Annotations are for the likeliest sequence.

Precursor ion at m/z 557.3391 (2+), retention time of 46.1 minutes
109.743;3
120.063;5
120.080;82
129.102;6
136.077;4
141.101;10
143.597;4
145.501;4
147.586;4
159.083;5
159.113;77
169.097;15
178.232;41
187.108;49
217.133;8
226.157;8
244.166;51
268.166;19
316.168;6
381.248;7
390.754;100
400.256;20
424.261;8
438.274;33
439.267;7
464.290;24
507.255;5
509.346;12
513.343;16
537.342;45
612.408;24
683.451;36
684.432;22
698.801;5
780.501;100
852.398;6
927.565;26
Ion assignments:
- y2 +PK, 244.166
- y4 +GV, 400.256
- y5 +I, 513.343
- y6 +V, 612.408
- y7 +A, 683.451
- y8 +P, 780.501
- y8^2, 390.754
- y9 +F, 927.565
- y9^2, 464.290
- b2 +SV, 187.108
- y1-18, 129.102
- y2-18, 226.157
- b2-18, 169.097
- b3-18, 316.168
- a2, 159.113
- PAV internal, 268.166
- PAVI internal, 381.248
- PAVIG internal, 438.274
- PAVIGV internal, 537.342
- F immonium, 120.080
Best match: SVFPAVIGVPK [99%]
Mods: none
Chemical formula: C54H88N12O13
Theoretical neutral mass: 1112.6594 Da
Precursor mass error: +3.8 ppm
Intensity explained: 83%
Bond coverage: 7 of 10
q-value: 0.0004

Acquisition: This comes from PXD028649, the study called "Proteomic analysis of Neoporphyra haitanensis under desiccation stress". Organism(s): Pyropia haitanensis. Sample details: material: thalli; treatment: hydrated (control). The digesting enzyme was trypsin. Instrument used: Orbitrap Fusion Lumos. Fragmentation used: HCD.